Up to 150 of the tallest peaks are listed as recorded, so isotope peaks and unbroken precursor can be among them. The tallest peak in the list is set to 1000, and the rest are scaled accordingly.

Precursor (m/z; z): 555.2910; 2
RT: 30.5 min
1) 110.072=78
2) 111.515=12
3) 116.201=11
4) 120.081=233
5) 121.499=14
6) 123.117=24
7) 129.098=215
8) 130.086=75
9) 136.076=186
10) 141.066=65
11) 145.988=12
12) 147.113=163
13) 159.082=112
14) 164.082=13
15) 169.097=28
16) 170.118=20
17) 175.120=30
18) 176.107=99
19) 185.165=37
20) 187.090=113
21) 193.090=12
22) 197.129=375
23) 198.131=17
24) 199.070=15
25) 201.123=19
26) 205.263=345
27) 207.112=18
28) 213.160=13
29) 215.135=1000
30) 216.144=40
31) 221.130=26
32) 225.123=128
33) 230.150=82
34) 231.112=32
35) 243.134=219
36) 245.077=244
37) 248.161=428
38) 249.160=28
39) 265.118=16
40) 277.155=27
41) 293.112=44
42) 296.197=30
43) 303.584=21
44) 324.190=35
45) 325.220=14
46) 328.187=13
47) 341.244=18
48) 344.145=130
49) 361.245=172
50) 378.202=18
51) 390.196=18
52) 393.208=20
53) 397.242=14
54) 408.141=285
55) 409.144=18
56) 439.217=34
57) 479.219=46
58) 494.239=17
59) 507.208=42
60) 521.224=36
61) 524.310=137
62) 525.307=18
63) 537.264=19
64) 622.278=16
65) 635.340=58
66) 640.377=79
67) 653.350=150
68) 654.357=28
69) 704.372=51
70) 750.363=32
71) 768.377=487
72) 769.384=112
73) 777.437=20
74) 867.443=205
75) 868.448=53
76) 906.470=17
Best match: ELVDEYLTK (prob. 99%)
Modified residues: none | Chemical formula: C50H80N10O18 | Calculated monoisotopic mass: 1108.5652 Da | Precursor error: +2.0 ppm | Bond coverage: 7 of 8 | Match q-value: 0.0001 | From protein: Uncharacterized protein (PFDSM3638_02450, A0A5C0XP61) | Residues whose order the peaks leave open: E1-L2
Peak annotations: 130.086 [y1-NH3], 136.076 [immonium Y], 147.113 [y1], 185.165 [internal-LV-CO], 213.160 [internal-LV], 225.123 [b2-H2O], 230.150 [y2-H2O], 243.134 [b2], 245.077 [internal-DE], 248.161 [y2], 249.160 [internal-YL-CO], 265.118 [internal-EY-CO], 277.155 [internal-YL], 293.112 [internal-EY], 324.190 [b3-H2O], 328.187 [internal-LVD], 344.145 [internal-VDE], 361.245 [y3], 378.202 [internal-YLT], 408.141 [internal-DEY], 409.144 [internal-DEY M+1], 439.217 [b4-H2O], 507.208 [internal-VDEY], 521.224 [internal-DEYL], 524.310 [y4], 635.340 [y5-H2O], 653.350 [y5], 654.357 [y5 M+1], 750.363 [y6-H2O], 768.377 [y6], 769.384 [y6 M+1], 867.443 [y7], 868.448 [y7 M+1]

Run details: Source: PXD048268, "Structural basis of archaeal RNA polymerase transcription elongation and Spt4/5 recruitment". Species sampled: Pyrococcus furiosus. Conditions of this sample: material: His-tag affinity eluate from cell lysate; genotype: His-tagged rpoD (RNA polymerase subunit D); treatment: pulldown bait: His-tagged RNA polymerase; time: 12 hours growth; medium: half-strength SME with yeast extract, peptone, pyruvate; setting: 95 °C, anaerobic. Peptides were generated by digestion with trypsin. The instrument was Q Exactive HF.